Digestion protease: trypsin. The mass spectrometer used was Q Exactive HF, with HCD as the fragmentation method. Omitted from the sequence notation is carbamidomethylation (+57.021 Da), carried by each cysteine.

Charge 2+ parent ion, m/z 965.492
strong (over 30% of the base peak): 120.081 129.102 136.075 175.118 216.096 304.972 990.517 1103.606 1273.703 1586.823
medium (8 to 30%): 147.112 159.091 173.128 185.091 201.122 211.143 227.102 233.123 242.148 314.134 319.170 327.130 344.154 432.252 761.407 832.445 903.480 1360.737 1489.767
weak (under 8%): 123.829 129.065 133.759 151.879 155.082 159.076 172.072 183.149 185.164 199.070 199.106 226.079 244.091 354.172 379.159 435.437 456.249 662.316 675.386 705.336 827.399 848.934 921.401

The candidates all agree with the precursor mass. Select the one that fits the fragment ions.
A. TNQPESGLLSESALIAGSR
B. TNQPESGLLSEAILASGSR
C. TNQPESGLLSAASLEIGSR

Candidate C. Matched ions (b and y): 12 for A, 12 for B and 15 for C.

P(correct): 99%
What each peak is: 159.08 [internal SA] | 173.13 [internal LS-CO] | 175.12 [y1] | 199.07 [b2-NH3] | 199.11 [internal PE-CO] | 201.12 [internal LS] | 216.10 [b2] | 227.10 [internal PE] | 314.13 [internal PES] | 319.17 [y3] | 327.13 [b3-NH3] | 344.15 [b3] | 432.25 [y4] | 761.41 [y7] | 827.40 [b8] | 832.45 [y8] | 848.93 [y17-H2O++] | 903.48 [y9] | 990.52 [y10] | 1103.61 [y11] | 1273.70 [y13] | 1360.74 [y14] | 1489.77 [y15] | 1586.82 [y16]